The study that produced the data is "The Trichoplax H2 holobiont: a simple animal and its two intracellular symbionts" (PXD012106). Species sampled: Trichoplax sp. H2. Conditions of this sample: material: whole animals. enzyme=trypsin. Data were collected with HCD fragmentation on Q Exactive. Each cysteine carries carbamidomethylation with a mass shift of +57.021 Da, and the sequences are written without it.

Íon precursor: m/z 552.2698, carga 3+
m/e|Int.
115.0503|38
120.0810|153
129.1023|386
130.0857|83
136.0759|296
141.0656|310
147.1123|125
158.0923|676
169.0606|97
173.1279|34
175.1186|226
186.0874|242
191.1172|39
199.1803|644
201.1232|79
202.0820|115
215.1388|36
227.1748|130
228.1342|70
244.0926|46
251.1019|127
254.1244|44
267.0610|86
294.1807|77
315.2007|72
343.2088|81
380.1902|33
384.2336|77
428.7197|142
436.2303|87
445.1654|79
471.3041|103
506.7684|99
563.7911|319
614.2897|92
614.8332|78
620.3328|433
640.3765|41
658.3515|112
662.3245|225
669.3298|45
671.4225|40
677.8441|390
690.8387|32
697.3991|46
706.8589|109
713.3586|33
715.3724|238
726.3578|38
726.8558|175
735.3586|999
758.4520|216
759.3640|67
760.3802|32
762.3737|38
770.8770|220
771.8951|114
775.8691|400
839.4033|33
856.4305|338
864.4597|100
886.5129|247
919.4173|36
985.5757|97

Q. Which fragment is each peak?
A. 175.1186 y1, 436.2303 y3, 662.3245 y5, 380.1902 y6^2+, 856.4305 y7, 428.7197 y7^2+, 506.7684 y8^2+, 563.7911 y9^2+, 620.3328 y10^2+, 677.8441 y11^2+, 735.3586 y12^2+, 770.8770 y13^2+, 186.0874 b2, 839.4033 y7-NH3, 669.3298 y11-NH3^2+, 726.3578 y12-H2O^2+, 169.0606 b2-NH3, 158.0923 a2, 228.1342 int IN, 384.2336 int INR, 120.0810 immonium F

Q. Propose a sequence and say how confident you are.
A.
#1 NAN(deam)DINRPPPEFNR, probability 99%